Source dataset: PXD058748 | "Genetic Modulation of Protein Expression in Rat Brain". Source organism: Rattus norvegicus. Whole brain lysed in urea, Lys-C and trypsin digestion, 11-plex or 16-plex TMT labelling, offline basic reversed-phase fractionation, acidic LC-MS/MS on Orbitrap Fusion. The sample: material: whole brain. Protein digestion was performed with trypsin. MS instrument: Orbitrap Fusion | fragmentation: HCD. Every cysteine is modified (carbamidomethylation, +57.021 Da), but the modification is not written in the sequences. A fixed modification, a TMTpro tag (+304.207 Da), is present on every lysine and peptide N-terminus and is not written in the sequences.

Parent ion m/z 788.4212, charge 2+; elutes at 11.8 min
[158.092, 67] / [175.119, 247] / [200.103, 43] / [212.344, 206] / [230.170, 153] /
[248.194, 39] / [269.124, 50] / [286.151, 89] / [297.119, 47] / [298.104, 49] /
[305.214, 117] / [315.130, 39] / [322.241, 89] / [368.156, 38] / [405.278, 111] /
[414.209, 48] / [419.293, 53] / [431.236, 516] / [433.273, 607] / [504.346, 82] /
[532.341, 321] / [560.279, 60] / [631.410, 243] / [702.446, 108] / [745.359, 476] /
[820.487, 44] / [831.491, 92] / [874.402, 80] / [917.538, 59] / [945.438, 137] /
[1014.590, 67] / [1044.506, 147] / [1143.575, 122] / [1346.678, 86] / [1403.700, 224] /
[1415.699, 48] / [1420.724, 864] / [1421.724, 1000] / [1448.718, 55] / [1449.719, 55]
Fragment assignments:
| m/z | ion |
|---|---|
| 175.12 | y1+ |
| 431.24 | y4+ |
| 560.28 | y5+ |
| 745.36 | y7+ |
| 874.40 | y8+ |
| 945.44 | y9+ |
| 1044.51 | y10+ |
| 1143.58 | y11+ |
| 433.27 | b1+ |
| 532.34 | b2+ |
| 631.41 | b3+ |
| 702.45 | b4+ |
| 831.49 | b5+ |
| 158.09 | y1-NH3+ |
| 286.15 | y2-NH3+ |
| 414.21 | y4-NH3+ |
| 405.28 | a1+ |
| 504.35 | a2+ |
| 200.10 | AQ internal |
| 297.12 | EGQ-H2O internal |
| 315.13 | EGQ internal |
| 305.21 | whole tag |
Proposed sequence: QVVAEGQEGAQR
Confidence: very high
Next best: -
Modifications: only the fixed ones
Chemical formula: C59[13C]7H111N19[15N]2O23
Precursor error: -3.7 ppm
Species: Rattus norvegicus
Residues the ladder does not order: G6-Q7, G9-Q11